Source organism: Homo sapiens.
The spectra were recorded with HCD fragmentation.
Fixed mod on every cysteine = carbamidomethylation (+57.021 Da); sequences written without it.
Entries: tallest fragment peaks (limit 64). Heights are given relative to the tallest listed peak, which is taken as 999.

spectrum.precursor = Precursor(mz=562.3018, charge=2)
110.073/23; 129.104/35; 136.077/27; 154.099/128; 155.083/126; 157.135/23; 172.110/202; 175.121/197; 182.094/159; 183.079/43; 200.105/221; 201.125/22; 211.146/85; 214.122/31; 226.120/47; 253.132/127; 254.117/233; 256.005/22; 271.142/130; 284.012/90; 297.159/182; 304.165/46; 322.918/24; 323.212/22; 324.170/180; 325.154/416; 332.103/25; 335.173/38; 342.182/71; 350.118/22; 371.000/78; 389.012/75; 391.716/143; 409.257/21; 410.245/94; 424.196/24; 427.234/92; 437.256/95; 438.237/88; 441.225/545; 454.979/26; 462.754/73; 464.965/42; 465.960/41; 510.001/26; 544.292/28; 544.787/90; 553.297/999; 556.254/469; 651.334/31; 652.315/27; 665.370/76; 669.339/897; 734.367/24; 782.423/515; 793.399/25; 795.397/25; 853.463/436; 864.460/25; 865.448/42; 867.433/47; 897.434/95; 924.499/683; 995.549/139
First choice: QAAAIIDHER 0.99
Formula: C47H78N16O16
Monoisotopic mass: 1122.5782 Da
Cleavages seen: 8 of 9
Precursor neutral mass: 1122.589 Da
Labelled peaks: {"553.30": "precursor-H2O(2+)", "669.34": "y5", "924.50": "y8", "441.23": "y3", "782.42": "y6", "556.25": "y4", "853.46": "y7", "325.15": "b4-NH3", "254.12": "b3-NH3", "200.11": "b2", "172.11": "a2", "175.12": "y1", "324.17": "b4-H2O", "182.09": "b2-H2O", "391.72": "y6(2+)", "271.14": "b3", "253.13": "b3-H2O", "437.26": "b5-H2O", "427.23": "y7(2+)", "438.24": "b5-NH3", "665.37": "b7-H2O", "462.75": "y8(2+)", "342.18": "b4", "304.17": "y2", "183.08": "b2-NH3", "335.17": "y5(2+)", "651.33": "y5-H2O", "214.12": "internal AAA", "652.32": "y5-NH3", "424.20": "y3-NH3", "110.07": "imm. H"}